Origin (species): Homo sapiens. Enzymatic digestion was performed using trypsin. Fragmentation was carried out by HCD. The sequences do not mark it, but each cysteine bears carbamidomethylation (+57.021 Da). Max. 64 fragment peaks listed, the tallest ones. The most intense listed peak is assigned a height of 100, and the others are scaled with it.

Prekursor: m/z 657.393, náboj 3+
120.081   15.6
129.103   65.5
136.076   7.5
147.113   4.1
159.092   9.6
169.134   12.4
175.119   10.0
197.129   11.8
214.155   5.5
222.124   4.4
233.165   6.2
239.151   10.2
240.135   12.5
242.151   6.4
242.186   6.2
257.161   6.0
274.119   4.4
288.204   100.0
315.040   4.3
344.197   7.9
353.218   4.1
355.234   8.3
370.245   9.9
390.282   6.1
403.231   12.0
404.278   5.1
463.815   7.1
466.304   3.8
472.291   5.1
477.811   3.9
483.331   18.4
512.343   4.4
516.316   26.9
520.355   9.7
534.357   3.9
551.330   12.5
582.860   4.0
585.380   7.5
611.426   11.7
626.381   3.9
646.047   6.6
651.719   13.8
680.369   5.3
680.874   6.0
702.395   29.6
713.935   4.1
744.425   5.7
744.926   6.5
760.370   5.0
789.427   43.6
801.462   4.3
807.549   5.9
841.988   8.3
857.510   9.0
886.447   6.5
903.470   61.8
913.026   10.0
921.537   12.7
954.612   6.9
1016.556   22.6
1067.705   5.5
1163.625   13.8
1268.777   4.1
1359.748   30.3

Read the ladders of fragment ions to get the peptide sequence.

From precursor m/z 657.393 and charge 3+, the neutral mass comes to 1969.157 Da.

y ladder as read from the C-terminus, with water plus a proton (19.018) as the base:
y1 175.119: +156.101 = R
y2 288.204: +113.085 = L/I
y3 403.231: +115.027 = D
y4 516.316: +113.085 = L/I
y5 702.395: +186.079 = W
y6 789.427: +87.032 = S
y7 903.470: +114.043 = N
y8 1016.556: +113.086 = L/I
y9 1163.625: +147.069 = F
y11 1359.748: +196.123 = maybe P + V; order not shown
From the final y ion to the whole peptide (MH+): 610.42 = a gap, not read here

b ladder, starting at 1.007 for a proton, read from the N-terminus:
b2 257.161: +256.154 = maybe K + Q; order not shown
b3 370.245: +113.084 = L/I
b4 483.331: +113.086 = L/I
b5 611.426: +128.095 = K
b7 807.549: +196.123 = maybe P + V; order not shown
b8 954.612: +147.063 = F
b9 1067.705: +113.093 = L/I
b11 1268.777: +201.072 = maybe N + S; order not shown

Reading, N- to C-terminus: [256.154 Da]LLK[196.123 Da]FLNSWLDLR (unresolved stretches are given as masses). Any L could be I.

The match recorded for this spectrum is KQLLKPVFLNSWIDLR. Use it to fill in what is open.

256.154: KQ, 256.154 by calculation
196.123: PV, 196.121 by calculation
The peptide's calculated mass is 1969.151 Da.

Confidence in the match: very strong
Ion assignments:
- 175.119: y1
- 288.204: y2
- 403.231: y3
- 516.316: y4
- 702.395: y5
- 789.427: y6
- 903.470: y7
- 1016.556: y8
- 1163.625: y9
- 1359.748: y11
- 744.425: y12^2
- 857.510: y14^2
- 921.537: y15^2
- 257.161: b2
- 370.245: b3
- 483.331: b4
- 611.426: b5
- 807.549: b7
- 404.278: b7^2
- 954.612: b8
- 477.811: b8^2
- 1067.705: b9
- 534.357: b9^2
- 1268.777: b11
- 841.988: b14^2
- 886.447: y7-NH3
- 913.026: y15-NH3^2
- 239.151: b2-H2O
- 240.135: b2-NH3
- 353.218: b3-NH3
- 466.304: b4-NH3
- 233.165: b4-H2O^2
- 582.860: b10-NH3^2
- 626.381: b11-NH3^2
- 651.719: p-NH3^3
- 169.134: int PV-CO
- 197.129: int PV
- 214.155: int QL-CO
- 242.151: int QL
- 242.186: int LK
- 274.119: int SW
- 344.197: int PVF
- 355.234: int QLL
- 472.291: int KPVF
- 120.081: immonium F
- 159.092: immonium W
- 744.926: y12^2 M+1